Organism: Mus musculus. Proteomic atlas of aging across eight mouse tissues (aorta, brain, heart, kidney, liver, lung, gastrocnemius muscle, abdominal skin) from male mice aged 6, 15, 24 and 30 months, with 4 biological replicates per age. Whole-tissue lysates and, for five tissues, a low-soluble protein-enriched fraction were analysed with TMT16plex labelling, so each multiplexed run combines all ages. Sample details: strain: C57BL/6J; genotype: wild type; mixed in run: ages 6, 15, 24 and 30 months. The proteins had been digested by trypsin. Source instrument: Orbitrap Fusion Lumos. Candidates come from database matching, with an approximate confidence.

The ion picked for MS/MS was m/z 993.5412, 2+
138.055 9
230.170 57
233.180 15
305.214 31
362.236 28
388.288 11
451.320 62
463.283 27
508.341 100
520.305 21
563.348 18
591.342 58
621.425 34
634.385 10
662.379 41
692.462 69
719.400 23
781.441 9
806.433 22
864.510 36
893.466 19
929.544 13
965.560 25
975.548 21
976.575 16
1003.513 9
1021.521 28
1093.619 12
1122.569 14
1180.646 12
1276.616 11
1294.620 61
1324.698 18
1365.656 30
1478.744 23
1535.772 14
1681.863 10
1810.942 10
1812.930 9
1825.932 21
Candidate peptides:
  (tmtpro)-GTGAAGSSQTGDALGK(tmtpro)	99%
Elemental formula: C70[13C]14H142N20[15N]4O30
Calculated monoisotopic mass: 1985.0675 Da
Explained intensity: 81%
Bond coverage: 14 of 15
Observed mass: 1985.068 Da
Marked peaks: 451.320 (y1), 508.341 (y2), 621.425 (y3), 692.462 (y4), 864.510 (y6), 965.560 (y7), 1093.619 (y8), 1180.646 (y9), 1324.698 (y11), 362.236 (b1), 463.283 (b2), 520.305 (b3), 591.342 (b4), 662.379 (b5), 719.400 (b6), 806.433 (b7), 893.466 (b8), 1021.521 (b9), 1122.569 (b10), 1294.620 (b12), 1365.656 (b13), 1478.744 (b14), 1535.772 (b15), 1003.513 (b9-18), 1276.616 (b12-18), 563.348 (a4), 634.385 (a5), 305.214 (tag ion)